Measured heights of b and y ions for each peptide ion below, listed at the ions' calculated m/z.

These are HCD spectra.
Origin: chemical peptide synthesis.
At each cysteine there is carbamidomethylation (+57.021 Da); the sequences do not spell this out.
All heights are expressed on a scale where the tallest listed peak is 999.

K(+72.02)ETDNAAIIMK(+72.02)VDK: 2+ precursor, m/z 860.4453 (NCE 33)
147.113	285	y1
262.140	556	y2
330.166	929	b2
361.208	501	y3
431.214	330	b3
546.241	188	b4
561.324	764	y4
580.287	55	b10++
660.284	59	b5
680.345	447	b11++
692.365	999	y5
731.321	120	b6
802.358	73	b7
805.449	984	y6
915.442	55	b8
918.533	606	y7
989.570	815	y8
1060.607	351	y9
1174.650	261	y10
1289.677	197	y11
1359.682	261	b11
1390.725	532	y12
1519.767	104	y13

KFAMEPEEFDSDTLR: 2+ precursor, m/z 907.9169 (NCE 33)
175.119	147	y1
276.171	44	b2
288.203	21	y2
347.208	52	b3
389.251	168	y3
478.248	42	b4
504.278	30	y4
591.310	231	y5
604.775	42	y10++
607.291	133	b5
706.337	42	y6
853.405	105	y7
982.448	81	y8
1111.490	46	y9
1208.543	999	y10
1337.586	197	y11
1468.626	173	y12
1539.663	255	y13
1686.732	106	y14

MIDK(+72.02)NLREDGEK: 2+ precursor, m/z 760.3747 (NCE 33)
147.113	646	y1
245.132	256	b2
276.155	90	y2
333.177	754	y3
360.159	100	b3
394.205	89	b6++
448.204	200	y4
560.275	76	b4
580.799	343	y9++
638.312	486	y10++
694.854	336	y11++
733.348	161	y6
846.432	218	y7
960.474	435	y8
1072.546	99	b8
1160.591	313	y9
1187.573	547	b9
1244.594	207	b10
1275.618	999	y10
1373.637	419	b11
1388.702	93	y11

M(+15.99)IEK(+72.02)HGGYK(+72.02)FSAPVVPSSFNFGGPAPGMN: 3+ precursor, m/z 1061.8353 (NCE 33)
133.061	117	y1
261.127	55	b2
264.101	129	y2
321.123	60	y3
418.175	999	y4
489.213	26	y5
586.265	79	y6
602.787	153	b9++
643.287	40	y7
676.321	48	b10++
700.308	34	y8
719.837	34	b11++
727.344	76	b5
841.387	63	b7
1004.451	123	b8
1090.528	80	y21++
1200.570	42	y23++
1204.567	180	b9
1271.110	42	b22++
1351.635	101	b10
1379.605	113	y14
1438.667	75	b11
1509.704	213	b12
1705.825	55	b14
1804.894	55	b15

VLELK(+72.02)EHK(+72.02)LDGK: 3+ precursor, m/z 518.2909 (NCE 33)
147.113	278	y1
204.134	999	y2
213.160	450	b2
319.161	303	y3
342.202	69	b3
385.214	43	y6++
432.245	231	y4
449.735	22	y7++
549.793	542	y8++
606.335	712	y9++
632.361	338	y5
670.856	747	y10++
727.398	729	y11++
769.420	470	y6
898.463	514	y7
1098.579	378	y8
1211.663	151	y9
1340.706	20	y10

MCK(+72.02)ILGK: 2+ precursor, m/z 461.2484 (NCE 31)
147.113	188	y1
204.134	999	y2
315.713	2	y5++
317.218	783	y3
430.302	370	y4
630.419	934	y5
775.384	30	b6